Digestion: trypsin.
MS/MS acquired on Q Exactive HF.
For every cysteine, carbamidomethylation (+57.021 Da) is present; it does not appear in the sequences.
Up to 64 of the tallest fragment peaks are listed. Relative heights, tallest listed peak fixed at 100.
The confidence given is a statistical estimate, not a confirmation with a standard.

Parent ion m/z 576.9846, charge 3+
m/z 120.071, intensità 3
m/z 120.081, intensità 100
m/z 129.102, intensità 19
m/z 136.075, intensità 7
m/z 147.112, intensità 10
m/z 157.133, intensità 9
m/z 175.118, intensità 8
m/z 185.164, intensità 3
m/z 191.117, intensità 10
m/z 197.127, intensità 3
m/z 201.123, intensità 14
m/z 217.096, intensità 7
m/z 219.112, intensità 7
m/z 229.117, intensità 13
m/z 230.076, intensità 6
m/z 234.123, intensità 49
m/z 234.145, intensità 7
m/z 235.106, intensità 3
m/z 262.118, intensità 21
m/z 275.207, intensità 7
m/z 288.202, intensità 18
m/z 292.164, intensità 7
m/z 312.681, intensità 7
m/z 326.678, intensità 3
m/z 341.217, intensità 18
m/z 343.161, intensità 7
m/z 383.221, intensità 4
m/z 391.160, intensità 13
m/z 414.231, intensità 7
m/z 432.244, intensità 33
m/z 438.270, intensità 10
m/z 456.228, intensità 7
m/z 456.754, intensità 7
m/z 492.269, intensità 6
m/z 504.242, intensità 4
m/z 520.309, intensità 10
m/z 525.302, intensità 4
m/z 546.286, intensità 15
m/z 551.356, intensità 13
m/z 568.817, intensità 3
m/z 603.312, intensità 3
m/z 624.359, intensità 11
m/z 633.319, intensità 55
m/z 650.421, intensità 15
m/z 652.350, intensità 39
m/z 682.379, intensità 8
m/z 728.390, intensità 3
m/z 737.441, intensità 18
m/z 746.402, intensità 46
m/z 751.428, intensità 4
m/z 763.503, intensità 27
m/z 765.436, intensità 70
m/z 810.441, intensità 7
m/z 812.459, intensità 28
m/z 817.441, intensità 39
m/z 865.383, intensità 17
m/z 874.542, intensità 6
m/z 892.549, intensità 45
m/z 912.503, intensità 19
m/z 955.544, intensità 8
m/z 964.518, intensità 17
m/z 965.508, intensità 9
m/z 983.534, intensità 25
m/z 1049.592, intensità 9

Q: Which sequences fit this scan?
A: NNARPVIFALSNPTSK (almost certain, 99%)

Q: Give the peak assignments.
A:
| m/z | ion |
|---|---|
| 120.081 | F immonium |
| 765.436 | b7 |
| 633.319 | y6 |
| 746.402 | y7 |
| 652.350 | b6 |
| 817.441 | y8 |
| 432.244 | y4 |
| 983.534 | b9 |
| 912.503 | b8 |
| 129.102 | y1-H2O |
| 737.441 | a7 |
| 964.518 | y9 |
| 546.286 | y5 |
| 201.123 | int(LS) |
| 624.359 | a6 |
| 191.117 | int(FA-CO) |
| 147.112 | y1 |
| 955.544 | a9 |
| 219.112 | int(FA) |
| 456.228 | b4 |
| 234.145 | y2 |
| 456.754 | b8++ |
| 414.231 | y4-H2O |
| 492.269 | b9++ |
| 383.221 | b7++ |
| 326.678 | b6++ |
| 728.390 | y7-H2O |
| 197.127 | int(PV) |
Probably mixed in: NFELVLYKK, 2+, precursor 577.33. Ions: b2 262.118, y2 275.207, b3 391.160, y3 438.270, b4 504.242, y4 551.356, b5 603.312, y5 650.421, y6 763.503, y7 892.549